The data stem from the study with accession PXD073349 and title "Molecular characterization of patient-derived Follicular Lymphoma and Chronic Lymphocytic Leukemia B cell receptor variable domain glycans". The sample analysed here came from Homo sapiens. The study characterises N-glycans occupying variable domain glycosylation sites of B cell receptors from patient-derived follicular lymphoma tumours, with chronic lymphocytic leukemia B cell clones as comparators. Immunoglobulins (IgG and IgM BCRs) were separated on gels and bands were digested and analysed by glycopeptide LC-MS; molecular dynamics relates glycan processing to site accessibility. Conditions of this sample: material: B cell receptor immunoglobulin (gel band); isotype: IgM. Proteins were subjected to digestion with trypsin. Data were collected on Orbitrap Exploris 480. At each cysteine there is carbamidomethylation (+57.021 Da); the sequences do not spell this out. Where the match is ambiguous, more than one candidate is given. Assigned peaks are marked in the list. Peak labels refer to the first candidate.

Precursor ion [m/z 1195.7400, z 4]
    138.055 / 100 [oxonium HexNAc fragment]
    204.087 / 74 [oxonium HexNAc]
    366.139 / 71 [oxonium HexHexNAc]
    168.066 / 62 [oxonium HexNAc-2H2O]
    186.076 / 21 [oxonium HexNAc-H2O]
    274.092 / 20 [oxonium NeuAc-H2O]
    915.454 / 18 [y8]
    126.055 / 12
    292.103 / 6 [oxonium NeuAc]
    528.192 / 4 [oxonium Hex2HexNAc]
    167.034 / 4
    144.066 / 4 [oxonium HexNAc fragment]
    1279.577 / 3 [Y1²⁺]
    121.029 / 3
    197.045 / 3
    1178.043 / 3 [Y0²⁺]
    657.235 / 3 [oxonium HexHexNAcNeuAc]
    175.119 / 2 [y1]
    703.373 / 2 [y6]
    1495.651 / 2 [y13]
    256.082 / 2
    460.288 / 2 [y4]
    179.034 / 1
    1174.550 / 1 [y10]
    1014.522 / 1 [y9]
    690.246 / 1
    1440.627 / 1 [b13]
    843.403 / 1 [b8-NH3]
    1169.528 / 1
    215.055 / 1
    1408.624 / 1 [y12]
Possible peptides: {"GLTFQQNASSM(+15.99)CVPDQDTAIR carrying about 2425 Da of N-glycan of unsettled composition": 0.90}
Precursor neutral mass: 4778.931 Da